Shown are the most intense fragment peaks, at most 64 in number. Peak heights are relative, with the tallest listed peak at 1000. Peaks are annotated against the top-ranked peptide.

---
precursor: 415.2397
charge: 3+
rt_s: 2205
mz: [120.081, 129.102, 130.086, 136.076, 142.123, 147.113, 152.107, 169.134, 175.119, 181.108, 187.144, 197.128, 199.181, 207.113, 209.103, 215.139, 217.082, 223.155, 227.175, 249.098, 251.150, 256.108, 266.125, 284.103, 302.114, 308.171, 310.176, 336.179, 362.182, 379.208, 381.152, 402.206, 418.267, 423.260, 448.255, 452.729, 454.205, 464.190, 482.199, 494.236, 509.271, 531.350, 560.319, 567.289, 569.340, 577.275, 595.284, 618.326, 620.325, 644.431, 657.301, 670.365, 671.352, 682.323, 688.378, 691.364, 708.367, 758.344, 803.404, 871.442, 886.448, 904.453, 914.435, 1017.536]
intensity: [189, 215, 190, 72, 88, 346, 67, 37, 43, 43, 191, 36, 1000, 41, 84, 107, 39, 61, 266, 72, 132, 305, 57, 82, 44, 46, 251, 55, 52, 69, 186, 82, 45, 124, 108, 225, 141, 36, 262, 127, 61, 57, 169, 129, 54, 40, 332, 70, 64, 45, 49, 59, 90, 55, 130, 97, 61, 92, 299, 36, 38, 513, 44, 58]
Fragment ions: 147.113: y1 +K, 310.176: y2 +Y, 423.260: y3 +L, 560.319: y4 +H, 688.378: y5 +Q, 803.404: y6 +D, 402.206: y6^2+, 904.453: y7 +T, 452.729: y7^2+, 1017.536: y8 +L, 509.271: y8^2+, 227.175: b2 +LL, 129.102: y1-18, 130.086: y1-17, 671.352: y5-17, 336.179: y5-17^2+, 886.448: y7-18, 199.181: a2, 187.144: LT-28 internal, 197.128: LT-18 internal, 215.139: LT internal, 217.082: TD internal, 223.155: HL-28 internal, 251.150: HL internal, 266.125: QH internal, 379.208: QHL internal, 381.152: DQH internal, 482.199: TDQH internal, 494.236: DQHL internal, 136.076: immonium Y
Candidate peptides:
#1 LLLTDQHLYK - very high, 99%
Mods: none | Molecular formula: C58H94N14O16 | Calculated mass: 1242.6972 Da | Protein match: Unconventional myosin-Ig (MYO1G, B0I1T2) | Protein positions: 889-898 | Organism: Homo sapiens | Order taken from the database: none

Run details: The sample was obtained from Homo sapiens. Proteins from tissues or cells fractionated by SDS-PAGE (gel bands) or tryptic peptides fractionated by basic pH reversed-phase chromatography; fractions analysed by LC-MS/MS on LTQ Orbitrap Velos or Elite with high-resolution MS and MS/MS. Conditions of this sample: clinical group: histologically normal; time: adult; material: monocytes; extract: basic reversed-phase peptide fractionation; method: basic reversed-phase fractionation, LTQ Orbitrap Elite; fraction: 16. The peptide ions were fragmented by HCD.